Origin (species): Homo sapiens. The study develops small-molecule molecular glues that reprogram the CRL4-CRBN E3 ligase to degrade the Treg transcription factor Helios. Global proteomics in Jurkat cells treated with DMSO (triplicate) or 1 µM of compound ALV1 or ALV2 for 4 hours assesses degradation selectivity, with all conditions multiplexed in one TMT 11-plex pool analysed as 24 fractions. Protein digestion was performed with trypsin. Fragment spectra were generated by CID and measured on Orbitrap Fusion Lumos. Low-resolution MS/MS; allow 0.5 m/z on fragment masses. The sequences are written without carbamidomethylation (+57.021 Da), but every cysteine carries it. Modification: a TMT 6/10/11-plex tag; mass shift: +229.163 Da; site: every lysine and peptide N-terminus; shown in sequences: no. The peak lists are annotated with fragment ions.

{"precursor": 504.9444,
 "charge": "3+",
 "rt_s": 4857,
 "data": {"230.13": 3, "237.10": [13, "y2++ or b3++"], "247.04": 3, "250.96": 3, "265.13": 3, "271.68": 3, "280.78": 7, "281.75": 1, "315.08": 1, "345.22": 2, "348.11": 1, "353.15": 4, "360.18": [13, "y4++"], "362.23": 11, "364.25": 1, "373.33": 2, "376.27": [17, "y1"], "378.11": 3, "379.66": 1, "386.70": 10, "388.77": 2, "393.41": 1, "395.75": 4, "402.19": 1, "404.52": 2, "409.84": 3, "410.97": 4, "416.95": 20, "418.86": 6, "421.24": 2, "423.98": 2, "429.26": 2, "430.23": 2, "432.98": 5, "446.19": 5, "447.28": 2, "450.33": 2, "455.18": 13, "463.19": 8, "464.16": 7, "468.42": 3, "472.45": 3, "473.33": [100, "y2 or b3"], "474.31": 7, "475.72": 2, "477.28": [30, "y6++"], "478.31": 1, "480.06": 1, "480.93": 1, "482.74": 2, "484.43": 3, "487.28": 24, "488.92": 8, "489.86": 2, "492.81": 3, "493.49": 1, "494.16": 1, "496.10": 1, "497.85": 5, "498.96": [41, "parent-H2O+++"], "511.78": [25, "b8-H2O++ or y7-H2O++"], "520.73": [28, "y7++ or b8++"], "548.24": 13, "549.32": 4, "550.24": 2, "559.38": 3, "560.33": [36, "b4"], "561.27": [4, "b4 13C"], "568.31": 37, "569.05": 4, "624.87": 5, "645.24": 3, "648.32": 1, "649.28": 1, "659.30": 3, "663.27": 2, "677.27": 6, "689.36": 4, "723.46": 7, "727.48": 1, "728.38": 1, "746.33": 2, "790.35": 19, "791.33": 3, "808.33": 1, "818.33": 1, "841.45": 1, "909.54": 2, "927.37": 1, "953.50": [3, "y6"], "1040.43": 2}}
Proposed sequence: GVSSSFDMPK [60%]
Observed mass: 1511.811 Da